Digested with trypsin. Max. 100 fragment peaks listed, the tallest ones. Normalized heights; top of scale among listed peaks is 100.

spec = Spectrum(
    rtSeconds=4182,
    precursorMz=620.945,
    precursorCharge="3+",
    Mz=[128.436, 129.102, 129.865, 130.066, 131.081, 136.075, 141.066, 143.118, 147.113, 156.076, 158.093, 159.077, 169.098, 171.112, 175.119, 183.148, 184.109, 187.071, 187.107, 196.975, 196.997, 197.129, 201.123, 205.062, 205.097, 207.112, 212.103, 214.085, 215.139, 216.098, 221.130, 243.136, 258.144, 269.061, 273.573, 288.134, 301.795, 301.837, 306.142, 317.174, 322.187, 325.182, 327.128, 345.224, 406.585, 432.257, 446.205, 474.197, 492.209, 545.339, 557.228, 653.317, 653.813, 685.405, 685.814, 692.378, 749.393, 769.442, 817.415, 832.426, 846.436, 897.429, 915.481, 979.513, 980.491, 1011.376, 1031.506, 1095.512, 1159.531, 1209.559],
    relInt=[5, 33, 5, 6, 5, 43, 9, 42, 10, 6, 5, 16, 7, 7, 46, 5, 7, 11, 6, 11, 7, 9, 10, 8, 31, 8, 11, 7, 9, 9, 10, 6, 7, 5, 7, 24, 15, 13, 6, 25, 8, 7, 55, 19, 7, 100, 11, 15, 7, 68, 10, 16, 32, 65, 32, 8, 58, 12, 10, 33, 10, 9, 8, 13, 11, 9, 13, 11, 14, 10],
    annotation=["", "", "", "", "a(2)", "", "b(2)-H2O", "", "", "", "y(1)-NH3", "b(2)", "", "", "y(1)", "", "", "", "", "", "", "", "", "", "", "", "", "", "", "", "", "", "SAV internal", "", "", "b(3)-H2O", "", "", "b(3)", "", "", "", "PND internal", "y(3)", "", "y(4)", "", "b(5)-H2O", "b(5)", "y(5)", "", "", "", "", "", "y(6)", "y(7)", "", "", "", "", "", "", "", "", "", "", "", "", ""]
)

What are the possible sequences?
{"GTFGEPNDFM[Oxidation]GM[Oxidation]ISAVR": "99%"}